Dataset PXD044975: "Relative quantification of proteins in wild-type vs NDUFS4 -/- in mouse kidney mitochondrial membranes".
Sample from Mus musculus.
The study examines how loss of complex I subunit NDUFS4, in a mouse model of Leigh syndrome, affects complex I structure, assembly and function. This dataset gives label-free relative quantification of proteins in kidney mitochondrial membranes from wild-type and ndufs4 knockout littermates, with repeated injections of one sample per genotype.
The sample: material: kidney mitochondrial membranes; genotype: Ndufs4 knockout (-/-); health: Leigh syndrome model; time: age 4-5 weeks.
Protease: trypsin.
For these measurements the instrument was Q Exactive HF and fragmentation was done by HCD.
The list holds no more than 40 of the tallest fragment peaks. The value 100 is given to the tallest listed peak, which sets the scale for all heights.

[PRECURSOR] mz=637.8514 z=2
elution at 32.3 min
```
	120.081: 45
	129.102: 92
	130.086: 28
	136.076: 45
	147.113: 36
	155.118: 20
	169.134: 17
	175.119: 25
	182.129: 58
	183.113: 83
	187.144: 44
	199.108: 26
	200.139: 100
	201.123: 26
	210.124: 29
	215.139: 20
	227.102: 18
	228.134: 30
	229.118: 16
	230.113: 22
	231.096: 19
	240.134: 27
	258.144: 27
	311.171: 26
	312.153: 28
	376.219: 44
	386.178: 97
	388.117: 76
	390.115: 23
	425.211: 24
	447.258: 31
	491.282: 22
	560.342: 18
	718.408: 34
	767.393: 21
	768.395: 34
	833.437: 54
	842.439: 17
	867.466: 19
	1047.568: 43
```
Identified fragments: y1 at 147.113, y3 at 376.219, y4 at 447.258, y5 at 560.342, y7 at 718.408, y8 at 833.437, y10 at 1047.568, b2 at 228.134, y1-H2O at 129.102, y1-NH3 at 130.086, y2-NH3 at 258.144, b2-H2O at 210.124, b3-H2O at 311.171, b3-NH3 at 312.153, a2 at 200.139
Candidate: QVTIDSALATQK [0.99]
PTMs: none; Formula: C54H95N15O20; Precursor error: +0.4 ppm; Matched intensity: 42%; Backbone bonds with an ion: 7 of 11; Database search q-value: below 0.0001; Measured neutral mass: 1273.688 Da; Order not shown by the fragments: Q1-V2, T3-I4, S6-A7, T10-Q11